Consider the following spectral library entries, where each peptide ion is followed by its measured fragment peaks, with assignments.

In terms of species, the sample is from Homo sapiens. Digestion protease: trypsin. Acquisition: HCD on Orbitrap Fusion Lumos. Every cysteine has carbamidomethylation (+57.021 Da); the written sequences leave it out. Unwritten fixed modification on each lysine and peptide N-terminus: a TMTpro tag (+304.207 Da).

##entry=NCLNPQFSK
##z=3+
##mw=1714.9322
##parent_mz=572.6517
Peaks
  110.071  100
  115.087  205
  120.081  95 (immonium F)
  149.468  64
  149.481  72
  149.489  99
  149.494  93
  149.498  75
  149.503  118
  149.507  73
  149.511  124
  149.516  191
  149.520  169
  149.525  319
  149.530  322
  149.534  257
  149.538  732
  149.543  999
  149.548  661
  149.553  250
  149.557  362
  149.562  304
  149.566  168
  149.571  194
  149.575  108
  149.579  87
  149.584  112
  149.588  71
  149.592  100
  149.597  91
  149.606  78
  149.619  64
  149.627  60
  156.077  164
  178.404  188
  178.411  306
  198.123  110
  226.118  543
  230.170  79
  290.147  62
  305.214  109 (whole tag)
  419.257  276 (b1)
  436.284  137
  447.758  99
  451.320  372 (y1)
  455.769  61 (y5++)
  456.271  127
  488.279  122
  538.352  670 (y2)
  551.294  115 (a2)
  579.288  518 (b2)
  664.377  110 (a3)
  685.420  633 (y3)
  692.372  245 (b3)
  761.394  98
  778.417  91 (a4)
  778.964  101
  796.453  82 (y4-NH3)
  797.455  101
  806.414  544 (b4)
  807.417  571
  813.478  58 (y4)
  910.531  111 (y5)
  911.534  139
Assignment confidence: 99%

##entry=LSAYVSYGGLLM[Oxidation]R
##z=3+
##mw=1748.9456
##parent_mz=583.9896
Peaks
  119.049  36
  136.076  991 (immonium Y)
  169.097  27 (int. VS-H2O)
  175.119  92 (y1)
  178.406  228
  178.413  54
  187.108  33 (int. VS)
  221.092  23 (int. YG)
  223.108  218 (int. SY-CO)
  228.134  18 (int. GGL)
  230.170  19
  235.144  20
  241.129  24
  251.103  33 (int. SY)
  258.156  26 (y2-CH4SO)
  278.113  23 (int. YGG)
  279.682  22
  305.214  17 (whole tag)
  308.124  19 (int. SYG)
  322.154  35 (y2)
  332.161  52 (int. YVS-H2O)
  350.171  15 (int. YVS)
  354.213  19
  370.219  13
  371.240  53 (y3-CH4SO)
  390.304  30 (a1)
  413.218  24 (y7++)
  418.211  14 (y3-NH3)
  418.299  103 (b1)
  419.753  18
  435.238  67 (y3)
  463.270  33
  484.324  26 (y4-CH4SO)
  487.320  58 (b2-H2O)
  505.331  175 (b2)
  541.346  134 (y5-CH4SO)
  548.323  29 (y4)
  548.373  73 (a3)
  558.357  92 (b3-H2O)
  571.344  18
  575.366  53
  576.368  957 (b3)
  581.340  17
  598.367  611 (y6-CH4SO)
  605.344  113 (y5)
  662.365  459 (y6)
  711.436  153 (a4)
  738.428  53
  739.431  999 (b4)
  761.430  254 (y7-CH4SO)
  810.505  24 (a5)
  825.428  142 (y7)
  830.451  33
  838.499  154 (b5)
  848.462  568 (y8-CH4SO)
  894.448  20 (y8-H2O)
  897.438  15
  897.535  16 (a6)
  906.520  15
  907.520  217 (b6-H2O)
  912.460  260 (y8)
  925.531  138 (b6)
  947.530  71 (y9-CH4SO)
  1011.527  32 (y9)
Assignment confidence: 99%